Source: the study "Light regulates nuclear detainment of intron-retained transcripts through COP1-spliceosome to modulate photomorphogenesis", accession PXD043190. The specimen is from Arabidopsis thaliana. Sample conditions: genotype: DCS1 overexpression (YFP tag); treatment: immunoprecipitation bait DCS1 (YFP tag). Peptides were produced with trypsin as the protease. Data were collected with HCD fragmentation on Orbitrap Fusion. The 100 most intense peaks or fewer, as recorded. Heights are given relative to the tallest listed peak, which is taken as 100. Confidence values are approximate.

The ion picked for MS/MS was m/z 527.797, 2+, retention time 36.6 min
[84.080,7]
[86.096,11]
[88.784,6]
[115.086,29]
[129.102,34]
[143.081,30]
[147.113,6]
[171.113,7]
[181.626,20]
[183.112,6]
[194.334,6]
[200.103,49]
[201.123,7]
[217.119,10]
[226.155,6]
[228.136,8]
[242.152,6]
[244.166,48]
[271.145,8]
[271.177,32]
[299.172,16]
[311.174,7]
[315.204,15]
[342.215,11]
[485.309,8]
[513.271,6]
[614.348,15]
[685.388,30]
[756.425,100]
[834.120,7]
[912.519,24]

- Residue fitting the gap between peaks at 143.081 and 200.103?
  For a gap of 57.022, the match is glycine (G), with residue mass 57.021.

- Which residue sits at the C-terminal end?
  K, that is, lysine.

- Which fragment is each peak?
  84.080	immonium K-NH3
86.096	immonium L/I
115.086	a2+
129.102	y1-H2O+
143.081	b2+
147.113	y1+
171.113	int(VA)
200.103	b3+
226.155	y2-H2O+
228.136	int(AGV)
242.152	int(VAA)
244.166	y2+
271.177	a4+
299.172	b4+
315.204	y3+
485.309	y5+
614.348	y6+
685.388	y7+
756.425	y8+
912.519	y10+

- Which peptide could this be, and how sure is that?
  AAGVAAEGLAPK 99%

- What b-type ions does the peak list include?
  b2, b3 and b4.

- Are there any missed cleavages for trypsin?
  No missed cleavages.